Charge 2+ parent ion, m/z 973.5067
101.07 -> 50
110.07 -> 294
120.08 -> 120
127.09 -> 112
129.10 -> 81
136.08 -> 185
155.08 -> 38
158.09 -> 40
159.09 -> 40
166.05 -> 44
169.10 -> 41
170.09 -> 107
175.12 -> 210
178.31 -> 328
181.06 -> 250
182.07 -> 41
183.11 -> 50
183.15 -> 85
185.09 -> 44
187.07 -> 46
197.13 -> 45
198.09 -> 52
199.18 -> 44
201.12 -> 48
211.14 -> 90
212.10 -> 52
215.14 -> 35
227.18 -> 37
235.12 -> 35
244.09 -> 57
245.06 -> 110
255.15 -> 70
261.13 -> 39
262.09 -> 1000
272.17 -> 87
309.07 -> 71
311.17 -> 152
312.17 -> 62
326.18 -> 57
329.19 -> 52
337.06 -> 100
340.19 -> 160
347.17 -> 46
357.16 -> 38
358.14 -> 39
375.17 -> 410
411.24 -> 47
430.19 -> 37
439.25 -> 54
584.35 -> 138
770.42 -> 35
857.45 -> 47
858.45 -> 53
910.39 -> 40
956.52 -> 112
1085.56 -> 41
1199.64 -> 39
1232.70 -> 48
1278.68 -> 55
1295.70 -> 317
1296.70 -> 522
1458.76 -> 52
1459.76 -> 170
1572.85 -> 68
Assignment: NM(ox)LLYPLEVSGEGVVGPR, 99%
Molecular formula: C86H140N22O27S; Mass error: +0.5 ppm; Share of listed intensity explained: 58%; Backbone bonds with an ion: 12 of 17; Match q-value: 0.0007; Protein match: phospholipase D (O3P69_012226, A0AAW0TD05); Protein positions: 901-918; Protein's organism: Scylla paramamosain; Neutral mass: 1944.999 Da; Residues whose order the peaks leave open: N1-M2, P6-L7, G11-E12, G13-V15
Identified fragments:
101.07 -> 50 [none]
110.07 -> 294 [none]
120.08 -> 120 [none]
127.09 -> 112 [int. GP-28]
129.10 -> 81 [none]
136.08 -> 185 [imm(Y)]
155.08 -> 38 [int. GP]
158.09 -> 40 [y1-17]
159.09 -> 40 [none]
166.05 -> 44 [none]
169.10 -> 41 [none]
170.09 -> 107 [none]
175.12 -> 210 [y1]
178.31 -> 328 [none]
181.06 -> 250 [none]
182.07 -> 41 [none]
183.11 -> 50 [none]
183.15 -> 85 [int. PL-28]
185.09 -> 44 [none]
187.07 -> 46 [int. GE]
197.13 -> 45 [none]
198.09 -> 52 [b2-64]
199.18 -> 44 [int. LL-28]
201.12 -> 48 [none]
211.14 -> 90 [int. PL]
212.10 -> 52 [none]
215.14 -> 35 [none]
227.18 -> 37 [int. LL]
235.12 -> 35 [none]
244.09 -> 57 [int. GEG]
245.06 -> 110 [b2-17]
255.15 -> 70 [y2-17]
261.13 -> 39 [int. M(ox)L]
262.09 -> 1000 [b2]
272.17 -> 87 [y2]
309.07 -> 71 [none]
311.17 -> 152 [b3-64]
312.17 -> 62 [y3-17]
326.18 -> 57 [none]
329.19 -> 52 [y3]
337.06 -> 100 [none]
340.19 -> 160 [int. PLE]
347.17 -> 46 [a3]
357.16 -> 38 [b3-18]
358.14 -> 39 [b3-17]
375.17 -> 410 [b3]
411.24 -> 47 [y4-17]
430.19 -> 37 [none]
439.25 -> 54 [int. PLEV]
584.35 -> 138 [y6]
770.42 -> 35 [y8]
857.45 -> 47 [y9]
858.45 -> 53 [none]
910.39 -> 40 [none]
956.52 -> 112 [y10]
1085.56 -> 41 [y11]
1199.64 -> 39 [none]
1232.70 -> 48 [none]
1278.68 -> 55 [none]
1295.70 -> 317 [y13]
1296.70 -> 522 [none]
1458.76 -> 52 [y14]
1459.76 -> 170 [none]
1572.85 -> 68 [none]

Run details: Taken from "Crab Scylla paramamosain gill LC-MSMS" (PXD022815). The sample is from Scylla paramamosain. The digest was prepared with trypsin. Instrument = Orbitrap Fusion Lumos; fragmentation = HCD.